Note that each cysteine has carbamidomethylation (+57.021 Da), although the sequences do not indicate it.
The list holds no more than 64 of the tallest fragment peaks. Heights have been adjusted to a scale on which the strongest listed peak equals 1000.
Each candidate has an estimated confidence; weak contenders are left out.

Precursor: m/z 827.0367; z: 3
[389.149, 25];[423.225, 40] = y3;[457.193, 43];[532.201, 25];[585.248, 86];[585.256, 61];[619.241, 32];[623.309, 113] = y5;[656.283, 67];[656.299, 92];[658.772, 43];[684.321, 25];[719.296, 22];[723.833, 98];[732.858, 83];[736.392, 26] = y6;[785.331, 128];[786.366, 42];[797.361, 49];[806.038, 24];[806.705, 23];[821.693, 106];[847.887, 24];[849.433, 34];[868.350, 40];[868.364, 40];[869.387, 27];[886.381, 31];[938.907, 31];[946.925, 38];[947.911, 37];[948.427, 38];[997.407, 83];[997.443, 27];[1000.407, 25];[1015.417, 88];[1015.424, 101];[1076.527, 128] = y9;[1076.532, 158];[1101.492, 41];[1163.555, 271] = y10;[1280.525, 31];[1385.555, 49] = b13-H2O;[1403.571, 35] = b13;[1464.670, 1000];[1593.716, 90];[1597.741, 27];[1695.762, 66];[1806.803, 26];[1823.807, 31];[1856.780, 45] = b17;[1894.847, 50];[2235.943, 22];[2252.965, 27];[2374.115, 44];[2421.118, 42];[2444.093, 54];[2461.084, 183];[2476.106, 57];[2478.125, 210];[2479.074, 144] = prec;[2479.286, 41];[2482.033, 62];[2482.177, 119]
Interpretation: (+27.99)-LTDDQAETEPGMSPENLAEFEK
How sure: unlikely
Precursor neutral mass: 2478.088 Da

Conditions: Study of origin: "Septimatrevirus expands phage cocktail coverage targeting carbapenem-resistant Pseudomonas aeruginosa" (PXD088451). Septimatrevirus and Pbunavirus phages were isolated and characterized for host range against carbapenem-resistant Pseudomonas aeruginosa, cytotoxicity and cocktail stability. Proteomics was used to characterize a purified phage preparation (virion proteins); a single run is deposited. Enzymatic digestion was performed using trypsin. The instrument in this experiment was timsTOF HT.